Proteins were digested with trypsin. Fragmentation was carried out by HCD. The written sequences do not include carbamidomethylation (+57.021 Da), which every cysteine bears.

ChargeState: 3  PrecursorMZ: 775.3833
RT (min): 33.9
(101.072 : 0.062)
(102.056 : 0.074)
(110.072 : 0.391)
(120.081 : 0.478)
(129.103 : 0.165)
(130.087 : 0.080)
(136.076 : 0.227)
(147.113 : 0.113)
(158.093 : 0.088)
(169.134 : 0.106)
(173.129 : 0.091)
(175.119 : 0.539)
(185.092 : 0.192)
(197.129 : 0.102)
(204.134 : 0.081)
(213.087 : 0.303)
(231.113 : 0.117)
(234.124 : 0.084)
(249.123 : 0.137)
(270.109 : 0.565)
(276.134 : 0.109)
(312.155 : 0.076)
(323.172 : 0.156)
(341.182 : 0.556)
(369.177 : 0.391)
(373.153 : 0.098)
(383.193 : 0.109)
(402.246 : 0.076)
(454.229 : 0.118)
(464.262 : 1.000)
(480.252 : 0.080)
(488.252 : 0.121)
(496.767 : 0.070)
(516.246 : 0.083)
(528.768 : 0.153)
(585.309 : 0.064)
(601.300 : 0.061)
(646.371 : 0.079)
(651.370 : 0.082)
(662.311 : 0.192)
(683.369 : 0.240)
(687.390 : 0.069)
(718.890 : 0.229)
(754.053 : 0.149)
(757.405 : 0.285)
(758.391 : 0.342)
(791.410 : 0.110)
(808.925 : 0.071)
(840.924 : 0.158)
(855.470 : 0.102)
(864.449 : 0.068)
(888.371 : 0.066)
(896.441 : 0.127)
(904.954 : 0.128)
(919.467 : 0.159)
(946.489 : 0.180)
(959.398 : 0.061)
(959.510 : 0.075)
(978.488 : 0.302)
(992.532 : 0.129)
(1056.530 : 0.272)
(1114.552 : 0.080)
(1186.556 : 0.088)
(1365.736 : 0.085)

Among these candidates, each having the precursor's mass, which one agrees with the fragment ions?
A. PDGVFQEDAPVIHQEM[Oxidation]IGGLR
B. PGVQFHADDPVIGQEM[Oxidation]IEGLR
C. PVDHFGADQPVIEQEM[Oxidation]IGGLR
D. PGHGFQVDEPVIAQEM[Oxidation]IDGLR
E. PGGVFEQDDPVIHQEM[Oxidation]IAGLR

A, that is, PDGVFQEDAPVIHQEM[Oxidation]IGGLR.

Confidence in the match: near certain
Ions assigned:
| m/z | ion |
|---|---|
| 270.109 | b3 |
| 341.182 | a4 |
| 175.119 | y1 |
| 120.081 | imm F |
| 369.177 | b4 |
| 110.072 | imm H |
| 213.087 | b2 |
| 978.488 | y17^2 |
| 1056.530 | y9 |
| 683.369 | y12^2 |
| 718.890 | y13^2 |
| 185.092 | a2 |
| 946.489 | y17-64^2 |
| 919.467 | y8 |
| 840.924 | y15^2 |
| 323.172 | y6-17^2 |
| 528.768 | y9^2 |
| 754.053 | p-64^3 |
| 992.532 | y9-64 |
| 904.954 | y16^2 |
| 896.441 | y16-17^2 |
| 488.252 | a5 |
| 791.410 | y7 |
| 276.134 | int FQ |
| 383.193 | int DAPV |
| 169.134 | int PV-28 |
| 197.129 | int PV |
| 855.470 | y8-64 |
| 158.093 | y1-17 |
| 1365.736 | y12 |
| 516.246 | b5 |
| 651.370 | y12-64^2 |
| 402.246 | y4 |
| 102.056 | imm E |
| 808.925 | y15-64^2 |
| 496.767 | y9-64^2 |
| 888.371 | b8 |
| 585.309 | y10^2 |
| 101.072 | imm Q |